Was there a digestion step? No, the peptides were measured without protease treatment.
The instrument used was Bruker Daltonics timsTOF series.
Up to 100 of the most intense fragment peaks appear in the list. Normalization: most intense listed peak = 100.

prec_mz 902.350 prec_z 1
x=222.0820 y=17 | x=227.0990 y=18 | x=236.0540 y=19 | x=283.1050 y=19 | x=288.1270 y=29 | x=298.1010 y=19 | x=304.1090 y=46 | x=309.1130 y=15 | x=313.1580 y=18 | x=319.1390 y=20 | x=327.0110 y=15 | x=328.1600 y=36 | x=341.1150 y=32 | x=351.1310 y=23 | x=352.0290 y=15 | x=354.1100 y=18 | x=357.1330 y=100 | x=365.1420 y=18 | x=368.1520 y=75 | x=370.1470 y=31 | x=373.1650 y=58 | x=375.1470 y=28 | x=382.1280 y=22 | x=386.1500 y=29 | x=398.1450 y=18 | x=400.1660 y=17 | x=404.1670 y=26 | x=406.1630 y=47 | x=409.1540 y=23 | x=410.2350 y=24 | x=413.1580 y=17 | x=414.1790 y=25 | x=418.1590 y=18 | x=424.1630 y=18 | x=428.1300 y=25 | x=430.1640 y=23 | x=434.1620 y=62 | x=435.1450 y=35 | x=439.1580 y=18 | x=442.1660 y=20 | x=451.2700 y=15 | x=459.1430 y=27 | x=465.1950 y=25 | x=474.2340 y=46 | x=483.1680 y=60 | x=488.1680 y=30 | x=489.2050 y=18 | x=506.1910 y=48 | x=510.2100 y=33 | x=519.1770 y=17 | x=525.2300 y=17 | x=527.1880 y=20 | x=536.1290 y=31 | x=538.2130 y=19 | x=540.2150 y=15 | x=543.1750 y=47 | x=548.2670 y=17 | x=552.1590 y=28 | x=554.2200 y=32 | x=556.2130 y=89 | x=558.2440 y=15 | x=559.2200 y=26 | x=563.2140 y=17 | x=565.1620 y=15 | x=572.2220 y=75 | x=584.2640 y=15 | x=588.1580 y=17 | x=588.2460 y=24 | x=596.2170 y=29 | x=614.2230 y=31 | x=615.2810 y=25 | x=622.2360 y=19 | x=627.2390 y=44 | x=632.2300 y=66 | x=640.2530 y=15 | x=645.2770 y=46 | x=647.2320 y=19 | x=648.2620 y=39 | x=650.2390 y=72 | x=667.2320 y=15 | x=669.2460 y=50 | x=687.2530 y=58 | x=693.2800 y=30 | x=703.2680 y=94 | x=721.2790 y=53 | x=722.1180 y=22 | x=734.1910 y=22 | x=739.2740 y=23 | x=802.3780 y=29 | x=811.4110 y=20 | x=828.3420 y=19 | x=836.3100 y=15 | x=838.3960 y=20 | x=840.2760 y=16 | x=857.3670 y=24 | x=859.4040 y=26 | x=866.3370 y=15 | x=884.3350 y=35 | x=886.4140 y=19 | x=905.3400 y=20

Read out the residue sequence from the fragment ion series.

The precursor is at m/z 902.350, its charge is 1+, and its neutral mass is 901.343 Da.

Take water plus a proton (19.018) as the start and read the y series from the C-terminus:
y 368.1520: +349.1342 = possibly W + Y
y 556.2130: +188.0610 = possibly G + M, or S + T
y 687.2530: +131.0400 = M
Interval from the last y ion to the full peptide (MH+): 215.10 = possibly N + T, or Q + S

Reading the b ions from the N-terminus, with a proton (1.007) as the start:
b 434.1620: +433.1547 = an unread stretch
b 650.2390: +216.0770 = possibly C + L/I, or D + T, or E + S
b 721.2790: +71.0400 = A
Delta mass, final b ion to full peptide (MH+ minus water): 163.06 = Y

b 434.1620 plus y 556.2130 differs from the neutral mass plus two protons by 87.02 = S
b 434.1620 plus y 368.1520 differs from the neutral mass plus two protons by 101.04 = T
b 650.2390 plus y 368.1520 differs from the neutral mass plus two protons by 115.03 = D

Together the steps give [215.10 Da]MSTDAY, with each open stretch written as its mass.

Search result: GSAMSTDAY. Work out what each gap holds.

215.10 = GSA (calculated 215.091)
Its calculated mass is 901.349 Da, and the precursor gives 901.343.

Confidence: 0.98
Annotation: 304.1090 int. STD | 368.1520 y3 | 375.1470 int. STDA | 434.1620 b5 | 435.1450 int. MSTD | 538.2130 y5-H2O | 556.2130 y5 | 622.2360 a7 | 632.2300 b7-H2O | 650.2390 b7 | 669.2460 y6-H2O | 687.2530 y6 | 693.2800 a8 | 703.2680 b8-H2O | 721.2790 b8 | 884.3350 prec-H2O